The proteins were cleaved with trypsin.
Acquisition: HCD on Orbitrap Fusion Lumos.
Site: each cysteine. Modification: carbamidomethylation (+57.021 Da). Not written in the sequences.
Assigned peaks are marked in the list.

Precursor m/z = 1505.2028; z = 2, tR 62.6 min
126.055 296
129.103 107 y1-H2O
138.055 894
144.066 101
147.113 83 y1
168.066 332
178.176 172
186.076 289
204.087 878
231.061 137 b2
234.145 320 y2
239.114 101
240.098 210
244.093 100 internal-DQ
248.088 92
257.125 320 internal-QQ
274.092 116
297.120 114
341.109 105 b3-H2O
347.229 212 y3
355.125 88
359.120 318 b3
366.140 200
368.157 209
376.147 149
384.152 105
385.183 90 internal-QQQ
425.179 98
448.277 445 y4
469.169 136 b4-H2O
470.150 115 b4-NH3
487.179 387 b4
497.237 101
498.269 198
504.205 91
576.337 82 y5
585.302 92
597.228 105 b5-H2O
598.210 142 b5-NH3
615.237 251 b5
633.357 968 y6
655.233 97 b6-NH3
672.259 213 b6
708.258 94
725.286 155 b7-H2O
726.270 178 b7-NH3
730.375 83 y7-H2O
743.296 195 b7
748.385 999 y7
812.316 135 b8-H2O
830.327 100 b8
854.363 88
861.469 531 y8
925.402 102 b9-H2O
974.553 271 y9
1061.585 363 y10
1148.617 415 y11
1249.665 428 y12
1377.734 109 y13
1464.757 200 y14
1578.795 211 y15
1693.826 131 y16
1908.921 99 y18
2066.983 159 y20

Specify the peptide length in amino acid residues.
29 amino acid residues.

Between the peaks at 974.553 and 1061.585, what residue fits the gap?
The two peaks differ by 87.032; this matches serine (S), residue mass 87.032.

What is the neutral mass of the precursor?
The value is 3008.391 Da, the product of (m/z − 1.00728) and 2.

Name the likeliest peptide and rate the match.
DDQQQGASLGTSQDNSQTSSLIDGQTLSK (high, 99%)